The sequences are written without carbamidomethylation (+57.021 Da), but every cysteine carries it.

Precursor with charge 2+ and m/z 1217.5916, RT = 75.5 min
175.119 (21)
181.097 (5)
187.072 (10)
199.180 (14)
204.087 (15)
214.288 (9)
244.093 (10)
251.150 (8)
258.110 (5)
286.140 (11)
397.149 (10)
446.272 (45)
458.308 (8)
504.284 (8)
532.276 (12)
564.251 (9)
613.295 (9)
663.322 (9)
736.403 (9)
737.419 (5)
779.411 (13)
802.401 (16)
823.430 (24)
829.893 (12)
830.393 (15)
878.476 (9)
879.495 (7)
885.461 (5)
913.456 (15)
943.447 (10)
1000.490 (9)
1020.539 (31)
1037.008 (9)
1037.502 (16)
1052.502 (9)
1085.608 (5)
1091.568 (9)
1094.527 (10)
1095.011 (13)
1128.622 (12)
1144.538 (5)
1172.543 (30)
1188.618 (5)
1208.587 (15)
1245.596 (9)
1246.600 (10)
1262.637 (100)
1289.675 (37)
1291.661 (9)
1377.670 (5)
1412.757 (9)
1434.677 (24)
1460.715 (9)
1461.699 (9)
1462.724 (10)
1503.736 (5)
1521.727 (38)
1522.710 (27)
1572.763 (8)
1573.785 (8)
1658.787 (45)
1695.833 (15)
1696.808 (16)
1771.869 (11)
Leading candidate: FVDGLMIHSGN[Deamidated]PINDYVDTAVR [0.99]
Modifications: deamidation on N11; Formula: C107H164N28O35S; Explained intensity: 58%; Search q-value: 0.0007; Residues the ladder does not order: F1-V2, G4-L5, P12-I13, N14-D15, Y16-D18, T19-V21
Peak identities:
y1: 175.119
int(IH): 251.150
int(DGL): 286.140
int(HSGN[Deamidated]): 397.149
y4: 446.272
a5: 504.284
b5: 532.276
b6: 663.322
y7: 823.430
y15^2: 829.893
y15^2 iso1: 830.393
a8: 885.461
b8: 913.456
y17-NH3^2: 943.447
b9: 1000.490
y19^2: 1037.008
y19^2 iso1: 1037.502
y9: 1052.502
y20^2: 1094.527
b11: 1172.543
precursor-H2O^2: 1208.587
y11-NH3: 1245.596
y11-NH3 iso1: 1246.600
y11: 1262.637
y12: 1377.670
y13: 1434.677
y14: 1521.727
y15: 1658.787
y16: 1771.869

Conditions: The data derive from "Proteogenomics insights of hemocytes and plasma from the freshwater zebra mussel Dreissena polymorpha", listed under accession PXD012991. Sample species: Dreissena polymorpha. The sample was digested using trypsin. Measured on Q Exactive.